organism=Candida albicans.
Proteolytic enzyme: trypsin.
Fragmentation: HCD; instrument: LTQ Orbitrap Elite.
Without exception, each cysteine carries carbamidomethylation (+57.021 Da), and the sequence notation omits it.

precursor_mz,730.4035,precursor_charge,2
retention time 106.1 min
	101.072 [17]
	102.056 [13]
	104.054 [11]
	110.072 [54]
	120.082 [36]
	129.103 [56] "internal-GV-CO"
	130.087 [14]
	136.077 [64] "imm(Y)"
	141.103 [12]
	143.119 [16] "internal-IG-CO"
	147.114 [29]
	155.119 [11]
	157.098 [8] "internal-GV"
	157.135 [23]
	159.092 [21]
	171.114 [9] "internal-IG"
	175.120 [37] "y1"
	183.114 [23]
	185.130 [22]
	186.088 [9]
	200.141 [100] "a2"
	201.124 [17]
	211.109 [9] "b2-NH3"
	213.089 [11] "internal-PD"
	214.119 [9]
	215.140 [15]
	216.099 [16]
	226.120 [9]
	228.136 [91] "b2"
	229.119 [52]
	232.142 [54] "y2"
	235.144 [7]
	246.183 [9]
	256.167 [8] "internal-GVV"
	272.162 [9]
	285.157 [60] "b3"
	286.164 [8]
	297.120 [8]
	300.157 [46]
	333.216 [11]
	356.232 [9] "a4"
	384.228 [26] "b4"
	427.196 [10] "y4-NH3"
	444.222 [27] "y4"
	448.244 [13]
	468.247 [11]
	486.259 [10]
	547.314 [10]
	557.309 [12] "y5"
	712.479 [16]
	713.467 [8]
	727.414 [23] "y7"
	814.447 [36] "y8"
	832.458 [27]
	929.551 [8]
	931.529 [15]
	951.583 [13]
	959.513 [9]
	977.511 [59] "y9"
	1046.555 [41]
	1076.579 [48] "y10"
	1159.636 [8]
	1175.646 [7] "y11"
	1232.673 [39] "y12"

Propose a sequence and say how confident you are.
1) NIGVVYSGLLPDGR (prob. 99%)

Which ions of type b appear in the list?
b2, b3 and b4.

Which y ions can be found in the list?
y1, y2, y4, y5, y7, y8, y9, y10, y11 and y12.

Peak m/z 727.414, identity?
m/z 727.414 is identified as y7, representing the last 7 residues (GLLPDGR), charge 1+.